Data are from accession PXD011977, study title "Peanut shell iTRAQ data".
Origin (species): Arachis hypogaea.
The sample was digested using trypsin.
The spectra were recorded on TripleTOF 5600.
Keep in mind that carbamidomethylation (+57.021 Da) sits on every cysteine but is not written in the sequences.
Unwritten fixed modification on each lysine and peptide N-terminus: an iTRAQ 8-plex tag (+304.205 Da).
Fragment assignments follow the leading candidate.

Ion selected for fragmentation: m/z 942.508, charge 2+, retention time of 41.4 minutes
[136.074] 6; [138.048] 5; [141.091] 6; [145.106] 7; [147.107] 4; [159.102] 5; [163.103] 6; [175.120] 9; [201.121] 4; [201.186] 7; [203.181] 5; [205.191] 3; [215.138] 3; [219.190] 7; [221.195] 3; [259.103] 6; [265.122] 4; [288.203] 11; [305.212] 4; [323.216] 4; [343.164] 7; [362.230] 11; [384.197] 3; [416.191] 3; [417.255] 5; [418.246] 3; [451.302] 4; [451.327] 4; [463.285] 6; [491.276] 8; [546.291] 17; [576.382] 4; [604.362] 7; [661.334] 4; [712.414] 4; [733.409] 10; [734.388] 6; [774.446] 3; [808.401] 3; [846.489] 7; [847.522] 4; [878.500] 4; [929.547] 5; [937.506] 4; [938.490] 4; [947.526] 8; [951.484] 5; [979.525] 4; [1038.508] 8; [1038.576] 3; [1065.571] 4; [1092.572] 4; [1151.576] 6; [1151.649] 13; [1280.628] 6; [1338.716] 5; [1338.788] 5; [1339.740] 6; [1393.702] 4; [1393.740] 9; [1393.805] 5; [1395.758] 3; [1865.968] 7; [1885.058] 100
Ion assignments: y1 +R 175.12, y2 +L 288.20, y4 +EE 546.29, y8 1038.51, y9 +I 1151.58, y10 +E 1280.63, y11 +L 1393.74, b1 +G 362.23, b2 +E 491.28, b3 +L 604.36, b4 +E 733.41, b5 +I 846.49, b6 +T 947.53, b9 +YLD 1338.72, b7-H2O 1092.57, a2 463.29, immonium Y 136.07, intact tag 305.21
Rank 1: GELEITYLDEELR
Confidence in the match: 0.99
Other candidates: n/a
PTMs: only the fixed ones
Bond coverage: 9 of 12
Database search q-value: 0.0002
Organism: Arachis hypogaea
Precursor neutral mass: 1883.001 Da
Order not shown by the fragments: Y7-D9